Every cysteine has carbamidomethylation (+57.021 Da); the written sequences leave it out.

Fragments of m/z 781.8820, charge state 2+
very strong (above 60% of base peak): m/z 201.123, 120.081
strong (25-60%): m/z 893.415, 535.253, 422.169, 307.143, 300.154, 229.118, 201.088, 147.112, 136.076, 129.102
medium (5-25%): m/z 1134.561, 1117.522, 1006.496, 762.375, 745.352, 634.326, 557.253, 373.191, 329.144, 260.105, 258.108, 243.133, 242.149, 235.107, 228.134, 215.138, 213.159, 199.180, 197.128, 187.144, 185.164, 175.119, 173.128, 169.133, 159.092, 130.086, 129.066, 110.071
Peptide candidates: {"DIAEQIMQVLDCK": "near certain"}
Modified residues: only the fixed ones | Chemical formula: C65H111N17O23S2 | Mass error: +0.9 ppm | Intensity explained: 68% | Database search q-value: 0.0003
Ions assigned: 201.123 (a(2)), 229.118 (b(2)), 307.143 (y(2)), 300.154 (b(3)), 147.112 (y(1)), 893.415 (y(7)), 422.169 (y(3)), 535.253 (y(4)), 129.102 (y(1)-H2O), 201.088 (internal AE), 329.144 (internal AEQ), 634.326 (y(5)), 1006.496 (y(8)), 260.105 (internal MQ), 130.086 (y(1)-NH3), 185.164 (internal VL-CO), 228.134 (internal QV), 1117.522 (y(9)-NH3), 242.149 (internal QI), 258.108 (internal EQ), 213.159 (internal VL), 762.375 (y(6)), 745.352 (y(6)-NH3), 1134.561 (y(9)), 373.191 (internal QIM), 557.253 (b(5))

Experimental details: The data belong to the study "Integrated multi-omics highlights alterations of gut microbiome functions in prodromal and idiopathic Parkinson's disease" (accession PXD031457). Conditions of this sample: organism: human gut metagenome; material: feces. Proteolysis: trypsin. Recorded on Q Exactive HF.